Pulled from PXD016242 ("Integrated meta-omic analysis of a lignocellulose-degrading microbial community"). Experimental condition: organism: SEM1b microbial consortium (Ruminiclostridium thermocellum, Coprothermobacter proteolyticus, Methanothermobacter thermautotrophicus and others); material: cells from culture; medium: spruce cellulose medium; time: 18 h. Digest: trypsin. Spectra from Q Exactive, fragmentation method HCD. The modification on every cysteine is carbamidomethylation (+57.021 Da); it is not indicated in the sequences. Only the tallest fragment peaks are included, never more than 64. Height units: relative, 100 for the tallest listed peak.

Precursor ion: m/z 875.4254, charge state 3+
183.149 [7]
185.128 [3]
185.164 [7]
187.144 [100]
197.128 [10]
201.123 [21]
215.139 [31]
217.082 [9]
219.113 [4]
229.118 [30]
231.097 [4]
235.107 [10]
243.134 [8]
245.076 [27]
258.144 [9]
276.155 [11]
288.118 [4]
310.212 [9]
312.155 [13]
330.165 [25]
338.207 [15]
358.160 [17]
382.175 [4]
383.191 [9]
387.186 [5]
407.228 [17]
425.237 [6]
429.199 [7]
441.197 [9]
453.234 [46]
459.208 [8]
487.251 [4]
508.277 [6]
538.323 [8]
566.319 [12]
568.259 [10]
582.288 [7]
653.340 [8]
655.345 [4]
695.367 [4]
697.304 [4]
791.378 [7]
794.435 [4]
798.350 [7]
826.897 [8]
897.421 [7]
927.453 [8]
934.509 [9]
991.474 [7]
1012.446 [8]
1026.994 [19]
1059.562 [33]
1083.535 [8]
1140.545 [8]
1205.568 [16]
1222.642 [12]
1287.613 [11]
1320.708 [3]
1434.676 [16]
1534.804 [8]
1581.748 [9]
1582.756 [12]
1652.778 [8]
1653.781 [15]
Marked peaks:
y2 +EK	276.155
y4 +YE	568.259
y5 +E	697.304
y6 +T	798.350
y7 +V	897.421
y8 +D	1012.446
y9 +K	1140.545
y10 +F	1287.613
y11 +F	1434.676
y12 +F	1581.748
y12^2	791.378
y13 +A	1652.778
y13^2	826.897
y16^2 +DTI	991.474
y17^2 +A	1026.994
y18^2 +L	1083.535
y20^2 +DE	1205.568
b2 +TL	215.139
b3 +D	330.165
b4 +E	459.208
y2-18	258.144
y3-18	387.186
b2-18	197.128
b3-18	312.155
b4-18	441.197
a2	187.144
internal-LA	185.128
internal-VT	201.123
internal-DT	217.082
internal-AF	219.113
internal-LD	229.118
internal-TE	231.097
internal-EL	243.134
internal-DE	245.076
internal-ADT	288.118
internal-LDE	358.160
internal-DELA	429.199
y12 iso1	1582.756
y13 iso1	1653.781
Proposed peptides:
* TLDELADTIAFFFKDVTEYEEK (confident, 99%)
PTMs: none
Calculated monoisotopic mass: 2623.2581 Da
Share of listed intensity explained: 68%
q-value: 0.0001
Protein: Glutamate--tRNA ligase (gltX, F4LWU9)
Protein positions: 374-395
Protein's organism: Tepidanaerobacter acetatoxydans
Neutral mass: 2623.254 Da
Residues the ladder does not order: T1-L2, D7-I9, Y19-E20, E21-K22